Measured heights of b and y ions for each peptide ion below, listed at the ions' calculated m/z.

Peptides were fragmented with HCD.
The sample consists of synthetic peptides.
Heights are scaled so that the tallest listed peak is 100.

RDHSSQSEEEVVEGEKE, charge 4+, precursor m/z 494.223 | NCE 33
148.060 : 8% <y1>,
272.135 : 3% <b2>,
276.155 : 20% <y2>,
345.669 : 6% <y6++>,
356.162 : 7% <b6++>,
399.678 : 9% <b7++>,
405.198 : 3% <y3>,
409.194 : 6% <b3>,
462.219 : 30% <y4>,
464.199 : 28% <b8++>,
496.226 : 4% <b4>,
528.721 : 67% <b9++>,
583.258 : 4% <b5>,
591.262 : 37% <y5>,
593.242 : 100% <b10++>,
642.776 : 10% <b11++>,
690.330 : 22% <y6>,
711.317 : 10% <b6>,
789.399 : 2% <y7>,
798.349 : 4% <b7>,
927.391 : 6% <b8>,
1056.434 : 5% <b9>,
1185.477 : 8% <b10>

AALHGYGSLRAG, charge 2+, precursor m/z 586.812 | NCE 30
143.081 : 4% <b2>,
256.166 : 2% <b3>,
303.178 : 1% <y3>,
393.224 : 22% <b4>,
450.246 : 10% <b5>,
459.233 : 100% <y9++>,
503.294 : 2% <y5>,
513.778 : 7% <b10++>,
515.775 : 24% <y10++>,
549.296 : 1% <b11++>,
551.294 : 8% <y11++>,
560.315 : 16% <y6>,
613.309 : 4% <b6>,
723.378 : 18% <y7>,
780.400 : 83% <y8>,
917.459 : 21% <y9>,
1030.543 : 2% <y10>

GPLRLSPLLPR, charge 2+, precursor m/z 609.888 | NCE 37
155.081 : 48% <b2>,
175.119 : 58% <y1>,
268.166 : 13% <b3>,
272.172 : 47% <y2>,
312.695 : 5% <b6++>,
361.221 : 25% <b7++>,
385.256 : 10% <y3>,
417.763 : 10% <b8++>,
424.267 : 22% <b4>,
476.309 : 7% <y8++>,
532.851 : 3% <y9++>,
537.351 : 7% <b5>,
581.377 : 7% <y10++>,
595.393 : 67% <y5>,
624.383 : 17% <b6>,
682.425 : 82% <y6>,
795.509 : 100% <y7>,
834.520 : 80% <b8>,
947.604 : 91% <b9>,
1044.656 : 9% <b10>

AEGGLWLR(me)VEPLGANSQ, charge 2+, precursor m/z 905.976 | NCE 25
147.076 : 12% <y1>,
234.108 : 25% <y2>,
348.151 : 19% <y3>,
428.214 : 4% <b5>,
476.210 : 16% <y5>,
589.294 : 3% <y6>,
614.293 : 3% <b6>,
686.347 : 61% <y7>,
696.885 : 7% <b13++>,
727.377 : 3% <b7>,
732.404 : 18% <b14++>,
789.425 : 17% <b15++>,
805.936 : 3% <y15++>,
815.389 : 9% <y8>,
832.941 : 45% <b16++>,
914.458 : 3% <y9>,
996.562 : 16% <b9>,
1084.575 : 11% <y10>,
1125.605 : 100% <b10>,
1197.659 : 8% <y11>,
1335.742 : 45% <b12>,
1383.738 : 9% <y12>,
1392.763 : 14% <b13>,
1463.801 : 36% <b14>,
1577.844 : 14% <b15>,
1664.875 : 4% <b16>

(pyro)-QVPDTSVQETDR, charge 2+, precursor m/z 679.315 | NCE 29
175.119 : 8% <y1>,
290.146 : 4% <y2>,
308.160 : 1% <b3>,
391.194 : 10% <y3>,
423.187 : 2% <b4>,
468.225 : 1% <y8++>,
520.236 : 15% <y4>,
524.235 : 6% <b5>,
574.265 : 100% <y10++>,
648.295 : 41% <y5>,
747.363 : 22% <y6>,
834.395 : 30% <y7>,
935.443 : 22% <y8>,
1050.470 : 16% <y9>,
1147.523 : 3% <y10>